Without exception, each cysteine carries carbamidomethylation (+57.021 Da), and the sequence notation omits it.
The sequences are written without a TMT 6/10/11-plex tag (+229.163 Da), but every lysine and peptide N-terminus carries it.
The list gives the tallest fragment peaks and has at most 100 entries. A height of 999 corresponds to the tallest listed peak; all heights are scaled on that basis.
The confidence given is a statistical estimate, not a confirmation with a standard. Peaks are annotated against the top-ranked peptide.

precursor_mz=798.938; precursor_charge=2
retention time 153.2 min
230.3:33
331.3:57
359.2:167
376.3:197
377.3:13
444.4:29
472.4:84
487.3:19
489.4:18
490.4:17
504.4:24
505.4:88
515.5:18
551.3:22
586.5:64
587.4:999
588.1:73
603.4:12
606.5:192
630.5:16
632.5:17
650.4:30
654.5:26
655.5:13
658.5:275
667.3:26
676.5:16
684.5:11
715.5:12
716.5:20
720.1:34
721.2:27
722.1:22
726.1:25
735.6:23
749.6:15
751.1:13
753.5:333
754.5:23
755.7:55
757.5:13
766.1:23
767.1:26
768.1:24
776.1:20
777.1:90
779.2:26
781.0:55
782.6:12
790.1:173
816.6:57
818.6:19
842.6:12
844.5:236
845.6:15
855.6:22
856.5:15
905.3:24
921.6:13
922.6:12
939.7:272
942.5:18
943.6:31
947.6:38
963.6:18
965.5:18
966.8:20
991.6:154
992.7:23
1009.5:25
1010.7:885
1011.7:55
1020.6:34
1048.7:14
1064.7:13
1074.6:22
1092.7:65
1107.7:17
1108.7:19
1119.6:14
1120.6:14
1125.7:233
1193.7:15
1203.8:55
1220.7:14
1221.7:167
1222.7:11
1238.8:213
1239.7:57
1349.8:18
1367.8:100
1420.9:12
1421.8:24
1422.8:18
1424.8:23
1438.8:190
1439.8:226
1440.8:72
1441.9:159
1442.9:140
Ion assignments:
y1 +K	376.3
y2 +E	505.4
y3 +T	606.5
y4 +F	753.5
y5 +W	939.7
y6 +A	1010.7
y7 +D	1125.7
y8 +I	1238.8
b1 +E	359.2
b2 +I	472.4
b3 +D	587.4
b4 +A	658.5
b5 +W	844.5
b6 +F	991.6
b7 +T	1092.7
b8 +E	1221.7
y4-H2O	735.6
b7-H2O	1074.6
b8-H2O	1203.8
a1	331.3
a2	444.4
a5	816.6
parent-H2O 2+	790.1
y1 isotope	377.3
y4 isotope	754.5
b5 isotope	845.6
y6 isotope	1011.7
b8 isotope	1222.7
y8 isotope	1239.7
Top candidate: EIDAWFTEK
Probability correct: 99%
Formula: C69[13C]8H115N13[15N]2O21; Calculated mass: 1595.8601 Da; Bond coverage: 8 of 8; Protein match: Zinc fingers and homeoboxes protein 1 (ZHX1, Q9UKY1); Protein positions: 611-619; Taxon: Homo sapiens; Stretches of unproven order: none

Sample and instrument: In terms of species, the sample is from Homo sapiens. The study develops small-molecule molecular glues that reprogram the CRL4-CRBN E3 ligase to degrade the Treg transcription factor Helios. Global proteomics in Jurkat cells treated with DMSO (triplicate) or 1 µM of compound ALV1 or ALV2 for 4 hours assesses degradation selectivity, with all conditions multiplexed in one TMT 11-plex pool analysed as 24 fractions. Cleavage enzyme: trypsin. Precursors were fragmented using CID; instrument: Orbitrap Fusion Lumos. Fragment masses are of low resolution, good to about 0.5 m/z.